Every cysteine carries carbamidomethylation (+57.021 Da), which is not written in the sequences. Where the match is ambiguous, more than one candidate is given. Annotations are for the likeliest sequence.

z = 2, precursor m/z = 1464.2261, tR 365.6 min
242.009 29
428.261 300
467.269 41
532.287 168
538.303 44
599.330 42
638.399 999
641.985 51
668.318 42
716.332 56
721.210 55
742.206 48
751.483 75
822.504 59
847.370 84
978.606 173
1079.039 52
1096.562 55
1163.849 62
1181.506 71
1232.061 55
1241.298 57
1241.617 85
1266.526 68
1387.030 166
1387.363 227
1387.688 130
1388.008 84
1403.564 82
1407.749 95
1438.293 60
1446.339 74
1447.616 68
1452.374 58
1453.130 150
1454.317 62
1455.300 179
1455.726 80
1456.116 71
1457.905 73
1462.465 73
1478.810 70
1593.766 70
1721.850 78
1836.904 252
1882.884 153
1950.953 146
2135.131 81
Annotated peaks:
mz,ion
428.26,y4
638.40,y6 +PL
751.48,y7 +I
822.50,y8 +A
978.61,y10 +GV
1407.75,y14
1478.81,y15 +A
1721.85,y17 +QD
1836.90,y18 +D
847.37,b8-H2O
1455.73,p-NH3++
Sequence: MTEFGN[Deamidated]LALIDQDAGQEDGVAIPLPGVR
Confidence: fair, 75%
Other candidates: MTEFGNLALIDQDAGQEDGVAIPLPGVR as its M+1 isotope, speculative, 10%
Protein match: Periodic tryptophan protein 2 homolog (PWP2, Q15269)
Observed mass: 2926.438 Da

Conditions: Organism(s): Homo sapiens. Proteolysis was carried out with trypsin. The technique used to fragment the peptides was HCD.